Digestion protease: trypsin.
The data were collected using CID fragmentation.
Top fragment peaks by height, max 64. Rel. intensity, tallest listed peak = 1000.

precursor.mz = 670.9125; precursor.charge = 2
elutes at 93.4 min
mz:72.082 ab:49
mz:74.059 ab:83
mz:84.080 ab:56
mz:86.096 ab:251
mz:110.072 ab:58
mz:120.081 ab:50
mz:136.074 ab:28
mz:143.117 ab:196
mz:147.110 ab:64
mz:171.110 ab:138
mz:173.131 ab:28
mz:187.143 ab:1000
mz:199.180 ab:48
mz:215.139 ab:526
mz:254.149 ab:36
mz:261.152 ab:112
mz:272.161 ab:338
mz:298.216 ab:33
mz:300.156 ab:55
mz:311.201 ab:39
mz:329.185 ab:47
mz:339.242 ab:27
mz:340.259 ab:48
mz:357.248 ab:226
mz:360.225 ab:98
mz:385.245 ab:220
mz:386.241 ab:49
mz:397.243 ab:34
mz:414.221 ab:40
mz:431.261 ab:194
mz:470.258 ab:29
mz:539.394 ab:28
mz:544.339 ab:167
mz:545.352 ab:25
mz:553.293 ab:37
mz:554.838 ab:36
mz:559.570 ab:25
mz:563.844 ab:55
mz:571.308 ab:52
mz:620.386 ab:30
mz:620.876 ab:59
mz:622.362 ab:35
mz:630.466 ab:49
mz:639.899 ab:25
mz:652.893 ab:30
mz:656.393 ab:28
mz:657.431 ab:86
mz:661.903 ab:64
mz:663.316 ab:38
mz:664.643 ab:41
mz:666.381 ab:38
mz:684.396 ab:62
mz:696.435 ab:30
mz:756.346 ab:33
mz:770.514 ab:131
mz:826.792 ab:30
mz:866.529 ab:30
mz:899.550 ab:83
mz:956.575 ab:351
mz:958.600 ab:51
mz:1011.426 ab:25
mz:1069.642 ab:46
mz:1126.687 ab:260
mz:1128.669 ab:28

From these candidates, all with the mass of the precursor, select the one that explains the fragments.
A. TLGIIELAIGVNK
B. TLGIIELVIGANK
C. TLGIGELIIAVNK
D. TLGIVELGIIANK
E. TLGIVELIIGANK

C: TLGIGELIIAVNK. Matched b and y ions per candidate: 10 for A, 9 for B, 17 for C, 9 for D and 9 for E.

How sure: confident
Labelled peaks:
72.082 imm. V
74.059 imm. T
84.080 imm. K-NH3
86.096 imm. L/I
187.143 a2
215.139 b2
254.149 b3-H2O
261.152 y2
272.161 b3
300.156 IGE internal
340.259 LII internal
357.248 a4
360.225 y3
385.245 b4
431.261 y4
544.339 y5
553.293 b6-H2O
554.838 y11-H2O++
563.844 y11++
571.308 b6
620.386 y12++
656.393 a7
657.431 y6
661.903 p-H2O++
666.381 b7-H2O
684.396 b7
770.514 y7
899.550 y8
956.575 y9
1069.642 y10
1126.687 y11